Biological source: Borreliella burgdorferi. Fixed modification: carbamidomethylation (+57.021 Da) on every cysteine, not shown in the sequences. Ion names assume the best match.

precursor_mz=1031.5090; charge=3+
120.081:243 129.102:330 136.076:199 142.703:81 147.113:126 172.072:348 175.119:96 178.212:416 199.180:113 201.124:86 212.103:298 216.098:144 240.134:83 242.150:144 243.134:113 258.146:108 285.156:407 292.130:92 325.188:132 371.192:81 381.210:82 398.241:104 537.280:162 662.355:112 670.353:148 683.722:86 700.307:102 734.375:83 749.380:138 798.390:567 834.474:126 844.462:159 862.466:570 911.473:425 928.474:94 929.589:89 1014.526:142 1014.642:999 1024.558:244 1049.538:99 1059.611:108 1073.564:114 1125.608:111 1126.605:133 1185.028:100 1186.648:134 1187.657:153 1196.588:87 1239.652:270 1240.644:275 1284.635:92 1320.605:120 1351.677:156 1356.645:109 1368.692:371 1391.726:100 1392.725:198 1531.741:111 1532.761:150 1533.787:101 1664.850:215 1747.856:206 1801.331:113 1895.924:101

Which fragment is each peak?
y1 +R (175.12) | y4 +FQS (537.28) | y6 +NF (798.39) | y7 +I (911.47) | y8 +L (1024.56) | y9 +T (1125.61) | y10 +N (1239.65) | y11 +E (1368.69) | y12 +Y (1531.74) | b5 (662.36) | b6 +S (749.38) | b7 +I (862.47) | b9 +PN (1073.56) | b10 +I (1186.65) | y11-NH3 (1351.68) | b7-H2O (844.46) | b20-NH3²⁺ (1196.59) | a7 (834.47) | int IPN (325.19) | int QLE (371.19) | int PNICSQ (700.31) | Imm-F (120.08) | Imm-Y (136.08) | y9 M+1 (1126.61) | b10 M+1 (1187.66) | y10 M+1 (1240.64) | y12 M+1 (1532.76) | y12 M+2 (1533.79)

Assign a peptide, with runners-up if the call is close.
KYQLESIPNICSQYENTLINFFQSR (prob. 99%)